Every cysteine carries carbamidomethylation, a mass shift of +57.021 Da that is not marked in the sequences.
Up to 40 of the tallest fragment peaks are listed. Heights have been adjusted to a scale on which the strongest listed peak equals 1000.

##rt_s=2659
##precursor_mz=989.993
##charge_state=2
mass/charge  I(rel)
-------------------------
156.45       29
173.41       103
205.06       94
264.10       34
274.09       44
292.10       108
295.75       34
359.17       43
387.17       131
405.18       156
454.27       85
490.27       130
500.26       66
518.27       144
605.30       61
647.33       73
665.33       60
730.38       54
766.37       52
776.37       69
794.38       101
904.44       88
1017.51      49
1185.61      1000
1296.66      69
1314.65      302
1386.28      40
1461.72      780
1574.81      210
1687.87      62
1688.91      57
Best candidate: M(+15.99)GSLIFEPALADLSDIDR 0.99
Formula: C86H139N21O30S
Calculated mass: 1977.9717 Da
Explained intensity: 92%
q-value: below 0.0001
Measured neutral mass: 1977.971 Da
Residues whose order the peaks leave open: M1-G2, P8-A9, A11-L13, D15-R18
Peak annotations:
m/z 205.06: b2+
m/z 264.10: a3+
m/z 274.09: b3-H2O+
m/z 292.10: b3+
m/z 387.17: b4-H2O+
m/z 405.18: b4+
m/z 454.27: b5-CH4SO+
m/z 490.27: a5+
m/z 500.26: b5-H2O+
m/z 518.27: b5+
m/z 605.30: y5+
m/z 647.33: b6-H2O+
m/z 665.33: b6+
m/z 730.38: b7-CH4SO+
m/z 776.37: b7-H2O+
m/z 794.38: b7+
m/z 904.44: y8+
m/z 1017.51: y9+
m/z 1185.61: y11+
m/z 1296.66: y12-H2O+
m/z 1314.65: y12+
m/z 1461.72: b14+
m/z 1574.81: y14+
m/z 1687.87: y15+

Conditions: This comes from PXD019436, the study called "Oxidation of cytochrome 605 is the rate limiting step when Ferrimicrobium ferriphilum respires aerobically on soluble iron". Sample: Ferrimicrobium acidiphilum DSM 19497. The sample: strain: DSM 19497; material: cells. Peptides were produced with trypsin as the protease. Instrument used: Orbitrap Fusion. Fragmentation used: HCD.